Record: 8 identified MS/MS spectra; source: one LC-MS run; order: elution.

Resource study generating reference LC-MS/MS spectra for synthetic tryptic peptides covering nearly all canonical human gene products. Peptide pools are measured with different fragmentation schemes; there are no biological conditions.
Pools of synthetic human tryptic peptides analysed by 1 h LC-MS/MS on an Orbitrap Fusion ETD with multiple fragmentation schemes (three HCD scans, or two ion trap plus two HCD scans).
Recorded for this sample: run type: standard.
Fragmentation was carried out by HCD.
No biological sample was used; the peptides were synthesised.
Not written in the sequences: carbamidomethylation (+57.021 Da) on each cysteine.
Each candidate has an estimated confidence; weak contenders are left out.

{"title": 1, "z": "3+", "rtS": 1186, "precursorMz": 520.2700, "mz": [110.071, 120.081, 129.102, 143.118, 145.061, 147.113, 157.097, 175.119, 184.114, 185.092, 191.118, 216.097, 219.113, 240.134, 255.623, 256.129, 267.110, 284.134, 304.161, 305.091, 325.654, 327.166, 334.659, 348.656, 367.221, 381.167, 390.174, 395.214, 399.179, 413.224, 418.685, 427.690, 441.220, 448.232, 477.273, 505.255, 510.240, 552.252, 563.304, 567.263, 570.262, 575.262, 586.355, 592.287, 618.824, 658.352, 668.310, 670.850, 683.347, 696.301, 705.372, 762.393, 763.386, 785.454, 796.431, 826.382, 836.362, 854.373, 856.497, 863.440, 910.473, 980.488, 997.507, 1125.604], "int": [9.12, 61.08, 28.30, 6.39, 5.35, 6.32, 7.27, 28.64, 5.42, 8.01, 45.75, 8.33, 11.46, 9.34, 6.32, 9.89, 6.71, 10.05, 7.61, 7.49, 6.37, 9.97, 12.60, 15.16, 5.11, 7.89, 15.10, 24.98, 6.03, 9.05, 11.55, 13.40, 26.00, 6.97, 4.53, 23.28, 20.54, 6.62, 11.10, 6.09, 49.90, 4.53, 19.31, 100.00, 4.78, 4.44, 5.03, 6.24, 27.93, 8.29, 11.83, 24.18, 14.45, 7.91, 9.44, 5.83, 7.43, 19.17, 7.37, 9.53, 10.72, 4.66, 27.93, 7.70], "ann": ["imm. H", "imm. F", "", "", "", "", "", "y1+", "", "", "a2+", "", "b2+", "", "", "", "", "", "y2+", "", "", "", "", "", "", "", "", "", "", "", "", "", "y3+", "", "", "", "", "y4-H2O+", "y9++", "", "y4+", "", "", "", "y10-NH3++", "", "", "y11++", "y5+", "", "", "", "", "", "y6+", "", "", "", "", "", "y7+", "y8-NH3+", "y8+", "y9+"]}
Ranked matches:
* AFSQKSNLIEHER: 99%
Observed mass: 1557.788 Da

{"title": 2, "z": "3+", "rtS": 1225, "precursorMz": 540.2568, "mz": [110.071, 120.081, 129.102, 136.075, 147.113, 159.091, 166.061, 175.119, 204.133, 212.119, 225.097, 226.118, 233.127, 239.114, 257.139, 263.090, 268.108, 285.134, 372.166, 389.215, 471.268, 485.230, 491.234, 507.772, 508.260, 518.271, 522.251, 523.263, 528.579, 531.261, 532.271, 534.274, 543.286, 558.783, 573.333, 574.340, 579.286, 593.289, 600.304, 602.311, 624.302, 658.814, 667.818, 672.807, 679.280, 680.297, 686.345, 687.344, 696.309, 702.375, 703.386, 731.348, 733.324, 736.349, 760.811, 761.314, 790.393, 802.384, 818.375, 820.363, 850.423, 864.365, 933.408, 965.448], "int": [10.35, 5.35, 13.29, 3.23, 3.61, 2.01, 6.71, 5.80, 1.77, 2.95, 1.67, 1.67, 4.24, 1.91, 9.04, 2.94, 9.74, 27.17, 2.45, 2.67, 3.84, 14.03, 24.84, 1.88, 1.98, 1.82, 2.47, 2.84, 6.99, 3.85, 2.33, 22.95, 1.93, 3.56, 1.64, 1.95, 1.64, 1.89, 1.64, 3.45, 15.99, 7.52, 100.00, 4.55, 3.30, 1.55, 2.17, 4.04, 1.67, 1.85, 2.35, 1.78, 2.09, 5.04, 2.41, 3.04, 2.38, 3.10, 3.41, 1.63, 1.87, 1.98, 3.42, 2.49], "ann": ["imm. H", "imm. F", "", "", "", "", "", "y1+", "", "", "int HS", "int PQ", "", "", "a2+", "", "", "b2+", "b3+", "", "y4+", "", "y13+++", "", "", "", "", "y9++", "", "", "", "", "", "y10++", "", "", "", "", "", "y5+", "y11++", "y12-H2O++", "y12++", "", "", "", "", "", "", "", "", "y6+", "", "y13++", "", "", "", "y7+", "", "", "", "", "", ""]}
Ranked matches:
* FHSMASRAEMPQAR: 99%
Observed mass: 1617.749 Da

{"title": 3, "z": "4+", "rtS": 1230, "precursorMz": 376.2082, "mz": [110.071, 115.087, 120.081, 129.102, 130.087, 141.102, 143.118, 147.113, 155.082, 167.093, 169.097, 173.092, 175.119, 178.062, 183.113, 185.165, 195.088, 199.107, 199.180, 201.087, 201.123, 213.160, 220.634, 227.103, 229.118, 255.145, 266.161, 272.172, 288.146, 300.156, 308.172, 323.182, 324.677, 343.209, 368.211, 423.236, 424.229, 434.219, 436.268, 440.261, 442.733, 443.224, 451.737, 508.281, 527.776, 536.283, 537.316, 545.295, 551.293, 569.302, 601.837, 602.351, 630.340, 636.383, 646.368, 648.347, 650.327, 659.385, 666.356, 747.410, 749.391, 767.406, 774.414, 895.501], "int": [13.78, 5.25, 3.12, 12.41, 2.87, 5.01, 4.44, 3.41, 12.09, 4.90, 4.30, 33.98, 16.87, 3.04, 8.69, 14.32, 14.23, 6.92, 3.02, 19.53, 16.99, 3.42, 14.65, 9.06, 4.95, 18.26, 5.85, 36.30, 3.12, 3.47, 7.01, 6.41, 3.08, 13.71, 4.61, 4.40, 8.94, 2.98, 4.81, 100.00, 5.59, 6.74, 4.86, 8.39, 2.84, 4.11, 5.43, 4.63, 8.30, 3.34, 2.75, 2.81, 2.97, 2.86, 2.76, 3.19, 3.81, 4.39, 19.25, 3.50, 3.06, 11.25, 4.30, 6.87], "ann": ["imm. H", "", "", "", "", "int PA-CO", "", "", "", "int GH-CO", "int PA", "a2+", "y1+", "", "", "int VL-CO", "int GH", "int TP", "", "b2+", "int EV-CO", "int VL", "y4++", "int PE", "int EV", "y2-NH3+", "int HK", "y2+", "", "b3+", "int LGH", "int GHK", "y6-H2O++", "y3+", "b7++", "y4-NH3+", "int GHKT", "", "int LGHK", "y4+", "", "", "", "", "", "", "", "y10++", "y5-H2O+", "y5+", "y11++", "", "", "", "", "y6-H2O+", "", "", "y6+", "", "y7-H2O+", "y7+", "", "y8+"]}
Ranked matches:
* AEVLGHKTPEPAPR: 99%
Observed mass: 1500.804 Da

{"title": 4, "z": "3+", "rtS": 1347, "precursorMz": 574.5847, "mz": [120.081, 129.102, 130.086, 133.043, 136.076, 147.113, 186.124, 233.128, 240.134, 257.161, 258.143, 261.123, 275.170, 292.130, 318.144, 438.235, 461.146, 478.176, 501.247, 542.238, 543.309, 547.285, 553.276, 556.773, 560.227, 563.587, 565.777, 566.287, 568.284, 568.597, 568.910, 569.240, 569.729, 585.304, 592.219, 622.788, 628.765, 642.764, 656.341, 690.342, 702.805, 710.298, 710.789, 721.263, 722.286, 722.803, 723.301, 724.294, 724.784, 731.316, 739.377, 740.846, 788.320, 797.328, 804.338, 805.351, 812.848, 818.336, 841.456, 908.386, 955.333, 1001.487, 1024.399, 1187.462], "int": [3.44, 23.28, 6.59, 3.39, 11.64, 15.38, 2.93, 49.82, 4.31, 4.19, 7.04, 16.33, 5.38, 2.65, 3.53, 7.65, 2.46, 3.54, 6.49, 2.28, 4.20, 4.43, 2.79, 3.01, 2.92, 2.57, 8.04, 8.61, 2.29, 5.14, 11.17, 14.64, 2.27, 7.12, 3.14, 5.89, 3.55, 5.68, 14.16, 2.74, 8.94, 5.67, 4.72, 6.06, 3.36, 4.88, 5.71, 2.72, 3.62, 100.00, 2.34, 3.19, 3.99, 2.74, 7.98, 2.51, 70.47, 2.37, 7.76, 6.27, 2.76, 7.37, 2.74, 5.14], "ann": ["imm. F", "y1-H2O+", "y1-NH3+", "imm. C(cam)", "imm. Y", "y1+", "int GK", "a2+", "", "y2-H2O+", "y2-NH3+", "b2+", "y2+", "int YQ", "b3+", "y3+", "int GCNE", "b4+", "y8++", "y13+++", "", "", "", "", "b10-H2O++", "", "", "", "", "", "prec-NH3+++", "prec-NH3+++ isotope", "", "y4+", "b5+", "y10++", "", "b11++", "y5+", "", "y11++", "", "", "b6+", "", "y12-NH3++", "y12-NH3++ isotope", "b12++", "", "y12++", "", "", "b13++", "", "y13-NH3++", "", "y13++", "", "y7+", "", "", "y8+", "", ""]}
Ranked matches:
* PYGCNECGKAFYQK: 99%
Observed mass: 1720.732 Da

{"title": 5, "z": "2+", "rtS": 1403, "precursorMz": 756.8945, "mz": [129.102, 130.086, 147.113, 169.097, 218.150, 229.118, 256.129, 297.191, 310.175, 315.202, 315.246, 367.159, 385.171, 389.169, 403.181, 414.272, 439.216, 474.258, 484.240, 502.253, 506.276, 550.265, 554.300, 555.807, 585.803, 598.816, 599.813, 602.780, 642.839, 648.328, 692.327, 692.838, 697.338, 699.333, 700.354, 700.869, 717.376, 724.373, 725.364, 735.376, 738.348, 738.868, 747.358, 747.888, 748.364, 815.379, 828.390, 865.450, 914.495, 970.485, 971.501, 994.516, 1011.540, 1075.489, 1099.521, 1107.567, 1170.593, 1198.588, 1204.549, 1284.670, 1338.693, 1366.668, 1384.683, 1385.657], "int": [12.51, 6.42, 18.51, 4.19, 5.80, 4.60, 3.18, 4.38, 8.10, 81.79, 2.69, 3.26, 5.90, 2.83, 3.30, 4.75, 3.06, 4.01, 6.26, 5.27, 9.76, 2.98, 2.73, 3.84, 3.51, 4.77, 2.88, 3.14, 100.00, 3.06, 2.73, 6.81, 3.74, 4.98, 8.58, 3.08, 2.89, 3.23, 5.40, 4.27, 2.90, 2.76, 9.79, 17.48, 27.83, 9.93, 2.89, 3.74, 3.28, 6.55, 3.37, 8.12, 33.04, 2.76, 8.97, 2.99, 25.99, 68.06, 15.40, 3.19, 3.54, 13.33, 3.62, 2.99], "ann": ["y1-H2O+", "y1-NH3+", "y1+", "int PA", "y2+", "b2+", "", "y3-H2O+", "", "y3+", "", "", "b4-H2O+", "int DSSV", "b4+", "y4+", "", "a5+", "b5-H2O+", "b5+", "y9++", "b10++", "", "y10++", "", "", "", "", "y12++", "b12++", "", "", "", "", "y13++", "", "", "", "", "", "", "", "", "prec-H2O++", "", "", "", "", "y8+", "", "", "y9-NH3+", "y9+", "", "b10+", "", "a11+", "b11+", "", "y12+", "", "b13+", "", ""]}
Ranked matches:
* LDSSVPRPSCVPAK: 99%
Observed mass: 1511.774 Da

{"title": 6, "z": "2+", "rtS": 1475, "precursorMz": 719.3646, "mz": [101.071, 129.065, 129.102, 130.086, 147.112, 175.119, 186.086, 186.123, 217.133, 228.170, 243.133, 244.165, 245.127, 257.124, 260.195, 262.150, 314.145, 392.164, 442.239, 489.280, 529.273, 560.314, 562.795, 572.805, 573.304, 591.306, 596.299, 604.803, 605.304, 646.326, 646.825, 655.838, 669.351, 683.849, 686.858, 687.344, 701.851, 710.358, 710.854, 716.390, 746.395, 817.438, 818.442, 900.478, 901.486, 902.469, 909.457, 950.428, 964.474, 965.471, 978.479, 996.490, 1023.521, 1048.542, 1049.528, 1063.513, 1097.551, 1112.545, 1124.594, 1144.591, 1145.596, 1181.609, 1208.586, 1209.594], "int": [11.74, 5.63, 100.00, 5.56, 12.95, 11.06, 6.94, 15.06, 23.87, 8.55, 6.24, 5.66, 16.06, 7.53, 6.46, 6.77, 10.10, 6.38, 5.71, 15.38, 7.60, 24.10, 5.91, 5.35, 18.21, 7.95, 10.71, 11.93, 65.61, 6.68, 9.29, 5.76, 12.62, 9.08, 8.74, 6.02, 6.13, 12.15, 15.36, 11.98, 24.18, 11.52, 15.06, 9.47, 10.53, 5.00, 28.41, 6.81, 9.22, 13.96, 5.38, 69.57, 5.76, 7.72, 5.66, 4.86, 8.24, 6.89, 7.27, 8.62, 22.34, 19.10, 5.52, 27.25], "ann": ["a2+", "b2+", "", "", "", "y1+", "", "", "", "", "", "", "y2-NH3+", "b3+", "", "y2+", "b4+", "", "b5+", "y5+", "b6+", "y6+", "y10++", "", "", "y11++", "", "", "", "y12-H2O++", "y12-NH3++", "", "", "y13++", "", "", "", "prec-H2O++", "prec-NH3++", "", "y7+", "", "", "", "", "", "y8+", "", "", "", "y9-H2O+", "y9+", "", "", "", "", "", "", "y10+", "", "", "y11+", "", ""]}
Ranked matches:
* AGQGKSYWAGAVSR: 99%
Observed mass: 1436.715 Da

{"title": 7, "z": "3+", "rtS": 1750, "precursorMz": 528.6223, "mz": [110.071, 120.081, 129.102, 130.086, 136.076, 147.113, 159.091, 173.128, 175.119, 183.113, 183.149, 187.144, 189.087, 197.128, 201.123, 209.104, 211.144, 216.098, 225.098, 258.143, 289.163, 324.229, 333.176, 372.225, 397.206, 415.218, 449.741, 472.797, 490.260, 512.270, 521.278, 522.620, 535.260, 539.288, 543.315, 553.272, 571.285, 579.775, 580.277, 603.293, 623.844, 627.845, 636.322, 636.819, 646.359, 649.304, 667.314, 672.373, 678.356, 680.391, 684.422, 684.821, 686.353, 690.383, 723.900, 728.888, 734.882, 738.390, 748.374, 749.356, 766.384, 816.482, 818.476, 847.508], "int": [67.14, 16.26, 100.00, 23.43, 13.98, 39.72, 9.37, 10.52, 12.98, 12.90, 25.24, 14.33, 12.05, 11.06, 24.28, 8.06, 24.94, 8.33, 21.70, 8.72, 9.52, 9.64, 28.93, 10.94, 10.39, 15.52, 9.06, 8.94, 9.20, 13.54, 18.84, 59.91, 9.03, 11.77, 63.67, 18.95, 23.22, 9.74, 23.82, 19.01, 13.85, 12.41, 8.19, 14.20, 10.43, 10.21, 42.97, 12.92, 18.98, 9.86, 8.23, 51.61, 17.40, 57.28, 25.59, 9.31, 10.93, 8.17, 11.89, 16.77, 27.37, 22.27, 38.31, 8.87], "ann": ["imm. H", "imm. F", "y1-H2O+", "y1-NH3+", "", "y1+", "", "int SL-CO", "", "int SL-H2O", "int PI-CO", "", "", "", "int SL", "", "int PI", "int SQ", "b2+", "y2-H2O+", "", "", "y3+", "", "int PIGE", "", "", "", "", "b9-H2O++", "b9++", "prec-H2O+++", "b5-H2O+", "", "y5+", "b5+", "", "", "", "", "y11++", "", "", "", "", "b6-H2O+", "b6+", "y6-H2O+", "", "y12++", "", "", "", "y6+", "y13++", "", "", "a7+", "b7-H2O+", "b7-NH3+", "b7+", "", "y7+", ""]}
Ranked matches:
* HSLSQNVKFPIGEK: 99%
Observed mass: 1582.845 Da

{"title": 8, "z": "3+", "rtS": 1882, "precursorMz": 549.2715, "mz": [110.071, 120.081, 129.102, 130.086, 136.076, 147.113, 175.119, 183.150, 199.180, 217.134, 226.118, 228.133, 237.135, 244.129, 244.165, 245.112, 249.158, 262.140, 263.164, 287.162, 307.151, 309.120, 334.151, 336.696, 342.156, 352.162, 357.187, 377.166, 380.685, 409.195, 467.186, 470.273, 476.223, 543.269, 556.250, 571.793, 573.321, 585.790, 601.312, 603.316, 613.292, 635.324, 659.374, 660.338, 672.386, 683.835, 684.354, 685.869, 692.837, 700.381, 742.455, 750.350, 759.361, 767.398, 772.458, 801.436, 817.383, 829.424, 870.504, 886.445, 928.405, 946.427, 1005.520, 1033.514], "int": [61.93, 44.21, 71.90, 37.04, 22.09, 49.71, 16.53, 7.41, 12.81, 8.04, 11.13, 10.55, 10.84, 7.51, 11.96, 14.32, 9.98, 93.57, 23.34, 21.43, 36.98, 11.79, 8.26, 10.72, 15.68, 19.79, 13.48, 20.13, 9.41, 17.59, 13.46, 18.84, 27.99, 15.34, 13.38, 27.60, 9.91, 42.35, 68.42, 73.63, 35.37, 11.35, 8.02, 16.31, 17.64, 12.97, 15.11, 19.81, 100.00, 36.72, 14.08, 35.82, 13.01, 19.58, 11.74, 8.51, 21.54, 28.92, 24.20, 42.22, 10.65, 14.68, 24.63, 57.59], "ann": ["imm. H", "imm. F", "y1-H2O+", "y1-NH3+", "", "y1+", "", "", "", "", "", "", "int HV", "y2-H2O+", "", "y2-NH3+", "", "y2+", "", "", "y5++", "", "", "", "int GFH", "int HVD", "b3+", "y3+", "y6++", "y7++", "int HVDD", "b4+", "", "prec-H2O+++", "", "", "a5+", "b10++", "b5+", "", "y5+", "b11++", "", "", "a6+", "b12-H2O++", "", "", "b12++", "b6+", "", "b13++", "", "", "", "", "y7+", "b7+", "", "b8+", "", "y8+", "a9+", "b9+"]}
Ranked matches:
* AERIMVEGFHVDDK: 99%
Observed mass: 1644.793 Da